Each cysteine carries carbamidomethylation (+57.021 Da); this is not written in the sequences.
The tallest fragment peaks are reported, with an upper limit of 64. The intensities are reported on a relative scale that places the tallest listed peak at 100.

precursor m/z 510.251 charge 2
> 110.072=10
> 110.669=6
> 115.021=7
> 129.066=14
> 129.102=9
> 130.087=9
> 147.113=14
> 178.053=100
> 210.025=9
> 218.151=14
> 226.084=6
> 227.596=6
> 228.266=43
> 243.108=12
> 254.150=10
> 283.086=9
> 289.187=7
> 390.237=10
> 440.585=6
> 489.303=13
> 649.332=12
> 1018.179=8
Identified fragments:
147.11  y1
129.07  b2
218.15  y2
489.30  y5
649.33  y6
243.11  b3
390.24  y4
129.10  y1-H2O
130.09  y1-NH3
289.19  y3
226.08  b3-NH3
Best candidate: GANQCVTAAK
Confidence: 0.99
Calculated monoisotopic mass: 1018.4866 Da
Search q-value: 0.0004
Order not fixed by the main ion series: G1-A2

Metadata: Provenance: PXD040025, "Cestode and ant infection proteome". Sample origin: Temnothorax nylanderi. Cleaved with trypsin. Spectra were acquired by HCD fragmentation; the instrument was Q Exactive HF.